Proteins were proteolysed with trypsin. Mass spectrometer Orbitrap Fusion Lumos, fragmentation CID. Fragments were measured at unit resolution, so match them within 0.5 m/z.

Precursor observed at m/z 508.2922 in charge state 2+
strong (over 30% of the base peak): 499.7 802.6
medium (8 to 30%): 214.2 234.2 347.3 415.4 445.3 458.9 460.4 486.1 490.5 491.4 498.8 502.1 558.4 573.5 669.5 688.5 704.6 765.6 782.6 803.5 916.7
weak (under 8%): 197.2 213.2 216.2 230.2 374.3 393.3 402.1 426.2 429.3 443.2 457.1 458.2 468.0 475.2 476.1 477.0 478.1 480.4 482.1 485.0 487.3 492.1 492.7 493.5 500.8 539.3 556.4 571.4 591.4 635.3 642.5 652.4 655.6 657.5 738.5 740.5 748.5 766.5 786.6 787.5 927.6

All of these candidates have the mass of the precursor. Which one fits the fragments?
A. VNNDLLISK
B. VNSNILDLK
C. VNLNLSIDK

Candidate A, VNNDLLISK. Counting the matched b and y ions gives 15 for A, 6 for B and 5 for C.

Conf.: 99%
Peak identities: prec-H2O++ at 499.7, y7 at 802.6, y2 at 234.2, y3 at 347.3, y8 at 916.7, y7 isotope at 803.5, b7-NH3 at 765.6, b2 at 214.2, y6 at 688.5, b7 at 782.6, y4 at 460.4, y5 at 573.5, b6 at 669.5, y8++ at 458.9, b6-NH3 at 652.4, b4 at 443.2, b2-NH3 at 197.2, b5 at 556.4, b5-NH3 at 539.3, y2-H2O at 216.2, b4-NH3 at 426.2, b7-NH3 isotope at 766.5